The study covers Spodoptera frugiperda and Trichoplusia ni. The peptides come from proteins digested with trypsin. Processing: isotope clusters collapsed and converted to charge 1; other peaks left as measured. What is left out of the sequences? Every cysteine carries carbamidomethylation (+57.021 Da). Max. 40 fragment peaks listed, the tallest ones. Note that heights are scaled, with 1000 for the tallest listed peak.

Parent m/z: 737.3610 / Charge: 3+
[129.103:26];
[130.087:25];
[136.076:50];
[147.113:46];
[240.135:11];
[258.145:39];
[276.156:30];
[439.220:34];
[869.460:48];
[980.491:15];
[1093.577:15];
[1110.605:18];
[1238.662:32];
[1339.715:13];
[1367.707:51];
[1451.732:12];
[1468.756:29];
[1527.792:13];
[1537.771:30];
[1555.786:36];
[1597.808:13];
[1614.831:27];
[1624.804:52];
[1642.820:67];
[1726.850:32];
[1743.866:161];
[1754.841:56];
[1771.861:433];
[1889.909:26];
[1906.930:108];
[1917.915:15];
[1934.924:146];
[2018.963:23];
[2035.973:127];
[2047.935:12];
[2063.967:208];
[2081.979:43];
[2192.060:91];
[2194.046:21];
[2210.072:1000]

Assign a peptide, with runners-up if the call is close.
RAEQIRDQIQETSSEYEK
Confidence: 0.99

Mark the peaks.
ion	m/z
precursor+	2210.072
b15+	1771.861
b17+	2063.967
a15+	1743.866
b16+	1934.924
y17-H2O+	2035.973
a16+	1906.930
b14+	1642.820
b15-NH3+	1754.841
b14-H2O+	1624.804
b11+	1367.707
imm(Y)	136.076
b7+	869.460
y1+	147.113
y2-H2O+	258.145
b13+	1555.786
y3+	439.220
b10+	1238.662
b13-H2O+	1537.771
y2+	276.156
b12+	1468.756
a14+	1614.831
y1-H2O+	129.103
y1-NH3+	130.087
b9+	1110.605
b9-NH3+	1093.577
b8-NH3+	980.491
b16-NH3+	1917.915
a11+	1339.715
a13+	1527.792
b12-NH3+	1451.732

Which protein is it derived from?
Heat shock protein 60 (LOC113503680, A0A7E5WLA2, Trichoplusia ni), residues 368 to 385 (other genes whose proteins hold it: 1).

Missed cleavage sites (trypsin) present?
After R1 and R6; 2 in total.